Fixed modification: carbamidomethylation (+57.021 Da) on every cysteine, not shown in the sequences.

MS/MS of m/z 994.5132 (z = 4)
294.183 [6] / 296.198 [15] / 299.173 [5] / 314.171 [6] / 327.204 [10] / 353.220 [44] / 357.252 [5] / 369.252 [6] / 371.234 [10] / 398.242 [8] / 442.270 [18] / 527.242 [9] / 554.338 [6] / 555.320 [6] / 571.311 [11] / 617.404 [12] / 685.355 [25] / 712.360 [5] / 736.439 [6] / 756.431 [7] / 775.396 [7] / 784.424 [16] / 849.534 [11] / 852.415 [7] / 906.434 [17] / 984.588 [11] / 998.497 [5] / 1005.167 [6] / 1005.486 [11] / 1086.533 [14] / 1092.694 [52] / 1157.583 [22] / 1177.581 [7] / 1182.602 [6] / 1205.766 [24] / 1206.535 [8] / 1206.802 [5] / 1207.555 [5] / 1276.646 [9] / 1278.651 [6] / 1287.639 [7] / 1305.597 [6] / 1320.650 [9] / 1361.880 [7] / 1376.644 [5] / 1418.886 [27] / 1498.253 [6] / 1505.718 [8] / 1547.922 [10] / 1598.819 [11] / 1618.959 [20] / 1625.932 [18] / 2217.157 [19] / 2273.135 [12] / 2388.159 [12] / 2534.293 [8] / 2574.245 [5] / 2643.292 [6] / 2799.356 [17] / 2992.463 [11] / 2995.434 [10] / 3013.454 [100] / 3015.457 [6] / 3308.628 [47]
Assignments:
294.18  y2
617.40  y5
1086.53  y18++
1278.65  y22++
2643.29  y23
3013.45  y27
1005.17  y27+++
3308.63  y30
369.25  b4
2995.43  y27-H2O
296.20  int. VPV
299.17  int. AAGV
327.20  int. AIAA
353.22  int. GVPV
Peptide call: AIAIAAGVPVVPGTDSPISSLHEAHEFSNTYGFPIIFK, carrying a sodium ion in place of a proton (+21.982 Da) at an undetermined site
How sure: 40%
Next best: something unlisted, probability 60%
Neutral mass: 3974.024 Da

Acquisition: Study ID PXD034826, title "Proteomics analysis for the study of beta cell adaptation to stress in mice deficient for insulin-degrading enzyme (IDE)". The sample derives from Mus musculus. The sample: strain: NOD; material: pancreatic islets. The protease used was trypsin. Measured on timsTOF. Fragment m/z values are singly charged equivalents where a charge could be assigned, and as recorded otherwise.